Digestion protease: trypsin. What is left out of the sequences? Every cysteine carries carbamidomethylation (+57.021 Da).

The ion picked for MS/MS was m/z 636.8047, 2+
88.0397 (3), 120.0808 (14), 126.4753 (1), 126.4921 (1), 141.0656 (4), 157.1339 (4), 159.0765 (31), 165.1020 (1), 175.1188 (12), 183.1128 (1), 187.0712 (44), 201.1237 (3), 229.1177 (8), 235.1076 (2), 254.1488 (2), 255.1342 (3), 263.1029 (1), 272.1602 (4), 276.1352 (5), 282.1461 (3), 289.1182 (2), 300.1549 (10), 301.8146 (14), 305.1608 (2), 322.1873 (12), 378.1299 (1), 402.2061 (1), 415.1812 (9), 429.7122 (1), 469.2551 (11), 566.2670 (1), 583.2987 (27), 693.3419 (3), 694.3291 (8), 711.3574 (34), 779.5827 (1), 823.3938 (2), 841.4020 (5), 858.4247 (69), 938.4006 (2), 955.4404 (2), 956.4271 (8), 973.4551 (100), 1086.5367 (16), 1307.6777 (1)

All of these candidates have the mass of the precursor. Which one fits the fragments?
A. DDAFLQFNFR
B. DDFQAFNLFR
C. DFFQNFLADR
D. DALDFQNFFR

D. Match counts for b and y ions: 4 for A, 3 for B, 2 for C and 12 for D.

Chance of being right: 0.99
Fragment annotation: 88.0397 = a1; 120.0808 = imm F; 159.0765 = a2; 175.1188 = y1; 187.0712 = b2; 201.1237 = internal-LD-CO; 229.1177 = internal-LD; 235.1076 = internal-DF-CO; 263.1029 = internal-DF; 272.1602 = a3; 276.1352 = internal-FQ; 282.1461 = b3-H2O; 300.1549 = b3; 305.1608 = y2-NH3; 322.1873 = y2; 415.1812 = b4; 429.7122 = y6^2+; 469.2551 = y3; 566.2670 = y4-NH3; 583.2987 = y4; 694.3291 = y5-NH3; 711.3574 = y5; 841.4020 = y6-NH3; 858.4247 = y6; 955.4404 = y7-H2O; 956.4271 = y7-NH3; 973.4551 = y7; 1086.5367 = y8